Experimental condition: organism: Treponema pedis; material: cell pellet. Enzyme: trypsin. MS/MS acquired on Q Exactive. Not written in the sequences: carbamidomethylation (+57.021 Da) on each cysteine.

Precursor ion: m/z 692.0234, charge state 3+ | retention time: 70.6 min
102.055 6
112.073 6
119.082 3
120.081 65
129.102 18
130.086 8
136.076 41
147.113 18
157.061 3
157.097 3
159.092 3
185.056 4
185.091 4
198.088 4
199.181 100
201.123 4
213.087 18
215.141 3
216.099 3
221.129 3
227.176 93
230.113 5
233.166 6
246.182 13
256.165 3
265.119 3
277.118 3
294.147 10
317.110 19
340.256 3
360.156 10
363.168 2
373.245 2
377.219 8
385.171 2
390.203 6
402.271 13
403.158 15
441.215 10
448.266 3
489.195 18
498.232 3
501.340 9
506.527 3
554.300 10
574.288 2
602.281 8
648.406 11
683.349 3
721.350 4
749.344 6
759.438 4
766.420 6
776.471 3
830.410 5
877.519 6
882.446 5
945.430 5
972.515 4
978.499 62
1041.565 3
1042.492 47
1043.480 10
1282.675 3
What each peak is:
y1 +K: 147.113
y2 +V: 246.182
y4 +GV: 402.271
y5 +V: 501.340
y6 +F: 648.406
y7 +Q: 776.471
y8 +T: 877.519
b3 +SND: 317.110
y1-18: 129.102
y1-17: 130.086
y7-17: 759.438
b2-17: 185.056
internal VGV: 256.165
internal NTF: 363.168
internal FIE: 390.203
immonium E: 102.055
immonium F: 120.081
immonium Y: 136.076
Peptide candidates: {"SNDINTFIEYTQFVGVVK": "90%"}
PTMs: none | Chemical formula: C95H144N22O30 | Error: +3.1 ppm | Matched intensity: 32% | From protein: DHH super (TPE_0165, S6A2I0) | Protein positions: 289-306 | Measured neutral mass: 2073.048 Da | Residues the ladder does not order: S1-D3, I4-Y10, G15-V16
Likely also present: LLIPDFELFM[Oxidation]K [z=2] - b2 227.176, y2 294.147, y3 441.215, y4 554.300, y5 683.349, y6 830.410, y8 1042.492